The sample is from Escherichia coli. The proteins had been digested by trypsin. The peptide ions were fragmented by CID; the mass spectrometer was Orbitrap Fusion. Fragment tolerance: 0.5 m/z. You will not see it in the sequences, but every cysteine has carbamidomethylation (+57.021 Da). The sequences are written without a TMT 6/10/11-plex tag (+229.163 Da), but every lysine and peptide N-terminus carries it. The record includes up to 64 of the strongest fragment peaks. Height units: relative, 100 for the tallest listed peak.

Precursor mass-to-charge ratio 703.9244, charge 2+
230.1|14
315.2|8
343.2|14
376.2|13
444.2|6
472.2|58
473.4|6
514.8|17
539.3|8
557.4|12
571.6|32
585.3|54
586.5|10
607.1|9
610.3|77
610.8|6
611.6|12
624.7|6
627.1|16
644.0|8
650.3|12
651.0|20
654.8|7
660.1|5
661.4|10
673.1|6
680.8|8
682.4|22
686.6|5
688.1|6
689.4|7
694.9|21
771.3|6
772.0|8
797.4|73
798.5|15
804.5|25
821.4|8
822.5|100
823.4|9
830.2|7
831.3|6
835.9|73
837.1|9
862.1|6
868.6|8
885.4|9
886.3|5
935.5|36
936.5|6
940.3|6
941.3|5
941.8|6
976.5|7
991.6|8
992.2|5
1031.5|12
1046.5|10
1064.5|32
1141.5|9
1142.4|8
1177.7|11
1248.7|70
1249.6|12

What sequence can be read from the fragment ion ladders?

The precursor sits at m/z 703.9244 with charge 2+, so the neutral mass is 1405.834 Da.

From the C-terminus, the y series, with water plus one proton (19.018) as its origin:
y1 376.2: +357.2 = K(+229.16)
y2 539.3: +163.1 = Y
y3 610.3: +71.0 = A
y5 822.5: +212.2 = a gap that could be D + P, or L/I + V
y6 935.5: +113.0 = L/I
y7 1064.5: +129.0 = E
MH+ - last y ion: 342.3 = L/I with the terminal +229.16

b series from the N-terminal end, starting value H+ (1.007):
b1 343.2: +342.2 = L/I with the terminal +229.16
b2 472.2: +129.0 = E
b3 585.3: +113.1 = L/I
b4 682.4: +97.1 = P
b5 797.4: +115.0 = D
b6 868.6: +71.2 = A
b7 1031.5: +162.9 = Y
End of the b ladder to MH+ - H2O: 357.3 = K(+229.16)

The assignment is IELPDAYK, and calculation gives its mass as 1405.822 Da. The ladders do not distinguish L from I.

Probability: 99%
Annotated peaks:
- a1, 315.2
- b1, 343.2
- y1, 376.2
- a2, 444.2
- b2, 472.2
- b2 M+1, 473.4
- y2, 539.3
- a3, 557.4
- b3, 585.3
- b3 M+1, 586.5
- y3, 610.3
- b4, 682.4
- parent-H2O^2+, 694.9
- b5, 797.4
- b5 M+1, 798.5
- y5, 822.5
- y5 M+1, 823.4
- b6, 868.6
- y6, 935.5
- y6 M+1, 936.5
- b7, 1031.5
- y7-H2O, 1046.5
- y7, 1064.5